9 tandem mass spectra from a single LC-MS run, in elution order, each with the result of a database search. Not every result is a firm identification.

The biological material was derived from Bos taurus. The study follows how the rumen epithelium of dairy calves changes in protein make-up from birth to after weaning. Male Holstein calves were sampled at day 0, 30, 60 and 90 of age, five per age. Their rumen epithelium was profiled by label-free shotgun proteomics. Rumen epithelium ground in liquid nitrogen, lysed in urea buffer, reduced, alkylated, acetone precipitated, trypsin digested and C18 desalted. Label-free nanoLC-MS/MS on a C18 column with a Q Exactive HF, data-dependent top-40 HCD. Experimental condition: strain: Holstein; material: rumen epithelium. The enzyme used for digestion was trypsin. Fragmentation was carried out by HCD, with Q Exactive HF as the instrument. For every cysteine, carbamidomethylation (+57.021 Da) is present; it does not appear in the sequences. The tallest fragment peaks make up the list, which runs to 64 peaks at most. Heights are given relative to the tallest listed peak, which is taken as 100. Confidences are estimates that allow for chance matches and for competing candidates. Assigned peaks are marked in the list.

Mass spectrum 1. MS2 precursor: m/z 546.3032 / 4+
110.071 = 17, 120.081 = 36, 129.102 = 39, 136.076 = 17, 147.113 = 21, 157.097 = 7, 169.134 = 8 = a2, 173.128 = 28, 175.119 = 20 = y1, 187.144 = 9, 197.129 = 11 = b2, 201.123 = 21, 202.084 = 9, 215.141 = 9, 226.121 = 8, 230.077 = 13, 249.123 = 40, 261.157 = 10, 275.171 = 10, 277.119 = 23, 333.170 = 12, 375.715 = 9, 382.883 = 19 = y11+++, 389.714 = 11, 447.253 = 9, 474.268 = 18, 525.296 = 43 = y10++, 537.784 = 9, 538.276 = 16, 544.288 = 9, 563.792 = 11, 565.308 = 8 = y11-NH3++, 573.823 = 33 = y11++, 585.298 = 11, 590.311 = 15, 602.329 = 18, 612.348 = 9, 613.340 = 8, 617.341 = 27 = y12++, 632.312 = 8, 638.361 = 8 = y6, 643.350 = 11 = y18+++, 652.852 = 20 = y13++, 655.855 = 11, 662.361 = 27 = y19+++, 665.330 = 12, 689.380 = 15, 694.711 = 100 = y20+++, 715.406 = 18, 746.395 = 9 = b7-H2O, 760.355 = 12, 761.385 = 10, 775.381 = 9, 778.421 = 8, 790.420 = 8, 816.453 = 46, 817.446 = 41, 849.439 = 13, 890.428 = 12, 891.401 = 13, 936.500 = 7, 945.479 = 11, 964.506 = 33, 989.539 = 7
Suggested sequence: VPGRPQELASPPASRPTPAPR as its M+1 isotope
Probability correct: 90%
Other possibilities: nothing close
Matched intensity: 31%
Bond coverage: 9 of 20
Protein match: MICAL-like protein 1 (MICALL1, E1BBG2)
Residues the ladder does not order: R4-L8, P12-R15, P16-P20

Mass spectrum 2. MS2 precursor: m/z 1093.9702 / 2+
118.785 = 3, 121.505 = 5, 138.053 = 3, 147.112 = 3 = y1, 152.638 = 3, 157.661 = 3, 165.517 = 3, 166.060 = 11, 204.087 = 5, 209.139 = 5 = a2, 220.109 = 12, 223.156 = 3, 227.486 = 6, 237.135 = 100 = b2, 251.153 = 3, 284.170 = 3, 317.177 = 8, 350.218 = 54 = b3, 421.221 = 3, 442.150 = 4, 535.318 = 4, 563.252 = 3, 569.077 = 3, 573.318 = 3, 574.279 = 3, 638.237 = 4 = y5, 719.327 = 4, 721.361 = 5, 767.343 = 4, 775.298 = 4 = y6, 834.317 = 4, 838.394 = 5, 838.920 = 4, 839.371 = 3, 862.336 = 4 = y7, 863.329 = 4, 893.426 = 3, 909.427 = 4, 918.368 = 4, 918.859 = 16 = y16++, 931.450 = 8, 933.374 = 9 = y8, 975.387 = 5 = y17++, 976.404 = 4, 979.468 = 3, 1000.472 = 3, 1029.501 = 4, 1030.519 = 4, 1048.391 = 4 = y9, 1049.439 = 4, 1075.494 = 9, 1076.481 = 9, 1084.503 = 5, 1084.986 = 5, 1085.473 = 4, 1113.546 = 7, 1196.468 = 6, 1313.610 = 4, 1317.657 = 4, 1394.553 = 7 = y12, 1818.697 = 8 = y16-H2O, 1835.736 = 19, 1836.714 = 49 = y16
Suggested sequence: VHIPN(deam)DDAQFDASHCDSEK as its M+1 isotope
Probability correct: 70%
Other possibilities: VHIPNDDAQFDASHCDSEK as its M+2 isotope 15%
The 1 Da shift has two readings: isotope or deamidation.
Protein match: Histone-binding protein RBBP7 (RBBP7, Q3SWX8)

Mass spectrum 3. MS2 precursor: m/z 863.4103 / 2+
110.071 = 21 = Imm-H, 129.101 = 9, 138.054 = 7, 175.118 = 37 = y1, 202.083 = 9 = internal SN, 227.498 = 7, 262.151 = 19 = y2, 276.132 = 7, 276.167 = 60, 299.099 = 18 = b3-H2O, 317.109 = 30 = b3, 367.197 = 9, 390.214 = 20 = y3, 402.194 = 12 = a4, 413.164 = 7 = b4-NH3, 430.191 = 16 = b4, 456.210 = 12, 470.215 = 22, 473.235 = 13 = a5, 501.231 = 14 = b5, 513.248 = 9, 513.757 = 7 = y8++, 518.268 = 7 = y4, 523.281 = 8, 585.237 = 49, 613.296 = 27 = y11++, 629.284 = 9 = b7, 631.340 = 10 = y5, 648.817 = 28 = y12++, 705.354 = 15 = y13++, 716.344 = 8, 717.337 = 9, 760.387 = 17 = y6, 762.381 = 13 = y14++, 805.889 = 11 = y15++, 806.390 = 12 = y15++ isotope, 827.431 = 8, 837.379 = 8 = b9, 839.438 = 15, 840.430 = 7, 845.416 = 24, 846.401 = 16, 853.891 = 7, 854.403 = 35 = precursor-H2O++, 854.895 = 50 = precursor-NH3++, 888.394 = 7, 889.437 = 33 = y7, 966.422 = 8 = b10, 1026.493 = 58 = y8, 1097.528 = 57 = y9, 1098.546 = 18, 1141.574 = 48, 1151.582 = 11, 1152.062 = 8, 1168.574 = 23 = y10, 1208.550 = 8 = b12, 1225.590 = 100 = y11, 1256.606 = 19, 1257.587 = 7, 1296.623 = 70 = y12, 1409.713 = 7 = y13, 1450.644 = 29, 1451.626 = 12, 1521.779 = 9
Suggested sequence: N(deam)SNLAGAAHEELQQSR
Probability correct: 70%
Other possibilities: NSN(deam)LAGAAHEELQQSR 25%
Localization is not certain.
Protein match: Prelamin-A/C (LMNA, A0AAA9SIS5)

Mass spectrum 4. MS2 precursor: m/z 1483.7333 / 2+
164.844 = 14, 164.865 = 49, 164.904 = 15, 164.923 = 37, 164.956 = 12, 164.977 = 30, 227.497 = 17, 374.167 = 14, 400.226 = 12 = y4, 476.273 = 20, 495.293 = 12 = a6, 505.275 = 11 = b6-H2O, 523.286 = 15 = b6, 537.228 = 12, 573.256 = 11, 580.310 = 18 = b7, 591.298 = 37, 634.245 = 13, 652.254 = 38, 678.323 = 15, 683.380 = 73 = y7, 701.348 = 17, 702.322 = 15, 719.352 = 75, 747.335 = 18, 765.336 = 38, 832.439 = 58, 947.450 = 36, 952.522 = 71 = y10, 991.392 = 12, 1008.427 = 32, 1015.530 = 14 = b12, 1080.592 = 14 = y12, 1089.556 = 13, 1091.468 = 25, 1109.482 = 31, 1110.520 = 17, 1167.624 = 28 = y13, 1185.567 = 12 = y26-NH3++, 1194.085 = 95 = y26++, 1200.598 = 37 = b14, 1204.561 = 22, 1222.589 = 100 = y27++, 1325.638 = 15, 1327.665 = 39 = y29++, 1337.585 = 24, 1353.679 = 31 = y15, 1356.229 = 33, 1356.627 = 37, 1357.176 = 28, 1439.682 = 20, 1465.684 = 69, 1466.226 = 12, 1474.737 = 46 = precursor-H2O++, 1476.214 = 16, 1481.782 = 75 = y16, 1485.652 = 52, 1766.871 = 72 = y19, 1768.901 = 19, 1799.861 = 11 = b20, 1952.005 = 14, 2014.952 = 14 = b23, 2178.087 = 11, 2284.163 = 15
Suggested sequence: GPTGPIGPP(ox)GPAGQP(ox)GDKGESGAP(ox)GVP(ox)GIAGPR
Probability correct: 35%
Other possibilities: nothing close

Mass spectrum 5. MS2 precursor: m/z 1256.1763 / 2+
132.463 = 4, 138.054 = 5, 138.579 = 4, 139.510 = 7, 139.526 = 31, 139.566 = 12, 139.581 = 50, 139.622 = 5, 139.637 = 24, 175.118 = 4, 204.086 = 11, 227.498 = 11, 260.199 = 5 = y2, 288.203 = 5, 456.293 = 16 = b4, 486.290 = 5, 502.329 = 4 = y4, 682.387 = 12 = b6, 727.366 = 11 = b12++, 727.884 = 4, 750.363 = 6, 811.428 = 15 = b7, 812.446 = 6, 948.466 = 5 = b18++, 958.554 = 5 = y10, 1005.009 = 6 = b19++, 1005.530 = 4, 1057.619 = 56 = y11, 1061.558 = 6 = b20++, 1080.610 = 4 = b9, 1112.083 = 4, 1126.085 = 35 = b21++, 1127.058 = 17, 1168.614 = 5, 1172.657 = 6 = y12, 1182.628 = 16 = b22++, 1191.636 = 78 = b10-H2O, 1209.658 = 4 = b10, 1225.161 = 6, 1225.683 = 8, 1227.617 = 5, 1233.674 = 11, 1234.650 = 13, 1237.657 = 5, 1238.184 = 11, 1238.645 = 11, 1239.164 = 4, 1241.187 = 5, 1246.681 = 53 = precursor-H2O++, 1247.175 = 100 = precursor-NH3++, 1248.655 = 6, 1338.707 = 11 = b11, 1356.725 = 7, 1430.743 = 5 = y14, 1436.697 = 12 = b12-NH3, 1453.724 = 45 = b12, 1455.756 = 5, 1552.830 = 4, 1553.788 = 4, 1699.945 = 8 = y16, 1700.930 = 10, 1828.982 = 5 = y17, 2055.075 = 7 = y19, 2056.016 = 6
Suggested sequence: IVSRPEELREEDVGTGAGLLEIK as its M+1 isotope
Probability correct: 99%
Other possibilities: nothing close
Matched intensity: 61%
Bond coverage: 13 of 22
Protein match: T-complex protein 1 subunit gamma (CCT3, Q3T0K2)
Residues the ladder does not order: I1-R4, P5-E6, L8-R9, G14-G18

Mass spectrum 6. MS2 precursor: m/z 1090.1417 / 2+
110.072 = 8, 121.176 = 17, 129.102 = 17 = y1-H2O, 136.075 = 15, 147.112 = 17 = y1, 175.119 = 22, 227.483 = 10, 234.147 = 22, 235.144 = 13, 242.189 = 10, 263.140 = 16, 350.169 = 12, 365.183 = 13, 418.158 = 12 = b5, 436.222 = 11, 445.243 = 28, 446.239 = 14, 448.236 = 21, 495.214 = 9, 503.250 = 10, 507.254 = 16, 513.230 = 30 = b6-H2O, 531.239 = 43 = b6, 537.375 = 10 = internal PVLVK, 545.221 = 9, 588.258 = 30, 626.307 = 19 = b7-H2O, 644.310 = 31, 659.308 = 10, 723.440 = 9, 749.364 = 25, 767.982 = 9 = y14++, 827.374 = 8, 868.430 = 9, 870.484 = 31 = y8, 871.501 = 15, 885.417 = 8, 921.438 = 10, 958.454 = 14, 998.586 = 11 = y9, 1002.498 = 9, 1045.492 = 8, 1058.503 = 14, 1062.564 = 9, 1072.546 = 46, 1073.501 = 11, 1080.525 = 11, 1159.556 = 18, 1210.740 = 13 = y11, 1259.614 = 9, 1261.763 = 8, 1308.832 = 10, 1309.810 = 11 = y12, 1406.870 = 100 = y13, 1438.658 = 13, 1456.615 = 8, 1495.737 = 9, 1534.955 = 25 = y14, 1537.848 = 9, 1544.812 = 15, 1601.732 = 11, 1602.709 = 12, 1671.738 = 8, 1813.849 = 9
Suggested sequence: GGSDTLIKPVLVKPEGVLVEK as its M+1 isotope
Probability correct: 90%
Other possibilities: nothing close
Matched intensity: 33%
Bond coverage: 9 of 20
Protein match: Alpha-2-macroglobulin like 1 (A2ML1, F1MB32)
Residues the ladder does not order: G1-T5, L11-V12, P14-E20

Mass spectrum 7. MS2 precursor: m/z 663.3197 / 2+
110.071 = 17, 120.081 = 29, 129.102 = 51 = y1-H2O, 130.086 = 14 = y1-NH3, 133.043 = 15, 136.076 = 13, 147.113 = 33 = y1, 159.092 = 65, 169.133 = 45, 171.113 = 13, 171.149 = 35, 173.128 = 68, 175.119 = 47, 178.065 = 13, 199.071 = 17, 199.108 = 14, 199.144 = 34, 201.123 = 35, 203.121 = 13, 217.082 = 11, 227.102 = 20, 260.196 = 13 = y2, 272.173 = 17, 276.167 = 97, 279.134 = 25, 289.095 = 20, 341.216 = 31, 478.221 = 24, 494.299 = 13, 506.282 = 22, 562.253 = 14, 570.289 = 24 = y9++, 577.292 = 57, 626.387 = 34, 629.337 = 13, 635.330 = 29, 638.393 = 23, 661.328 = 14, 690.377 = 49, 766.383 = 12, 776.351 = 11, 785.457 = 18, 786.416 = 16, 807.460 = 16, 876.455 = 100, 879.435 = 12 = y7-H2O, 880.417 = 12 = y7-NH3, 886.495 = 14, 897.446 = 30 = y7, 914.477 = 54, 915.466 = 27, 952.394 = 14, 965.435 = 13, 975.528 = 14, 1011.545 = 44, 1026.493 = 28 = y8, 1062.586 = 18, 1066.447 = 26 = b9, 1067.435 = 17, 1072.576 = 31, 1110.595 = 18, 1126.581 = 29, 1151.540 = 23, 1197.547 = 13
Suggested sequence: ADLEMQIENLK with a sodium ion in place of a proton (+21.982 Da); the site is not settled
Probability correct: 40%
Other possibilities: nothing close

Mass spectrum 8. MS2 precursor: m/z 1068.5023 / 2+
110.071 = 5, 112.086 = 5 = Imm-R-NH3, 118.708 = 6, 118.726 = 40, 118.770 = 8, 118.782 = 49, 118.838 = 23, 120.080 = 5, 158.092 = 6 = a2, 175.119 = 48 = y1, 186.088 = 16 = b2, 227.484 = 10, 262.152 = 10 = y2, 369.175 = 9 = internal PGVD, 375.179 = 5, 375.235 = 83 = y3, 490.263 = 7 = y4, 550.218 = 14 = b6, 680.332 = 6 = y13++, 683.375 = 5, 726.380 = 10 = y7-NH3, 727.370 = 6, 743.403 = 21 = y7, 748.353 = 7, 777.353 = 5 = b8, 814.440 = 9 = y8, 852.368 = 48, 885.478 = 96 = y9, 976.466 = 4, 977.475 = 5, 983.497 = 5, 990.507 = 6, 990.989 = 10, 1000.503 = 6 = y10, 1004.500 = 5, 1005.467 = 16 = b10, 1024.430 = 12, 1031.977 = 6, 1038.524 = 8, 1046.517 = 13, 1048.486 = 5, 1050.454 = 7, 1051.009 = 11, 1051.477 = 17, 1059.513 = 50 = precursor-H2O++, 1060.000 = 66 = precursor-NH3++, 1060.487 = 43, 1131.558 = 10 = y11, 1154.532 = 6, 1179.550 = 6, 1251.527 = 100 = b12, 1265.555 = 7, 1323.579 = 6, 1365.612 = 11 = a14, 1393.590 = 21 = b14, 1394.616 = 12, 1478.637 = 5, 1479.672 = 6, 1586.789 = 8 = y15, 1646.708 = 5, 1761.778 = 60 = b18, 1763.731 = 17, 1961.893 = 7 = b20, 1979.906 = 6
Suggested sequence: GQVGGEINVEMDAAPGVDLSR + a sodium ion in place of a proton (+21.982 Da) (site open)
Probability correct: 90%
Other possibilities: nothing close

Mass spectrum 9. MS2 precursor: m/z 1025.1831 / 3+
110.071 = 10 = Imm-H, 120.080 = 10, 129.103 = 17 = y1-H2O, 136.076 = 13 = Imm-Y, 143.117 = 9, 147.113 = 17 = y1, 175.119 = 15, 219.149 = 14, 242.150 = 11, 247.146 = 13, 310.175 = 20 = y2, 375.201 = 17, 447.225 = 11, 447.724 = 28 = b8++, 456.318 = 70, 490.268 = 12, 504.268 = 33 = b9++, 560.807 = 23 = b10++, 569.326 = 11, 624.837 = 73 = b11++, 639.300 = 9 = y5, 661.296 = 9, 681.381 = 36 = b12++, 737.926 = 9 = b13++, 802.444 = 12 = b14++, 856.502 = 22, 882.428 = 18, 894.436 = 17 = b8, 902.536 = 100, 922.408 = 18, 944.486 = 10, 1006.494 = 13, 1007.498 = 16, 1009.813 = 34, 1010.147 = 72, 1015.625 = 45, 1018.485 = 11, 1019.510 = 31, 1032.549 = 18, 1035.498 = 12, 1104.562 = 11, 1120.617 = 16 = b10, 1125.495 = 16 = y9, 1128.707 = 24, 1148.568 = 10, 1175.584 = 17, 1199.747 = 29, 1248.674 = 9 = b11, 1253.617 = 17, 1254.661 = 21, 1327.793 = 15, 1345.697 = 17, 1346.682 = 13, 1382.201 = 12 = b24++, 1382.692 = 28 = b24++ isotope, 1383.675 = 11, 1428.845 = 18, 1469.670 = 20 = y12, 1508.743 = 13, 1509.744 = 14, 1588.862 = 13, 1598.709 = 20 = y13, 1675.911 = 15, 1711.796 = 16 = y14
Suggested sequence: RLEAAHTDLLQLLESEKDLEEAEEYK as its M+1 isotope
Probability correct: 90%
Other possibilities: nothing close
Matched intensity: 34%
Bond coverage: 11 of 25
Protein match: Tubulin-specific chaperone A (TBCA, P48427)
Residues the ladder does not order: R1-D8, S15-K17, D18-E21, A22-E24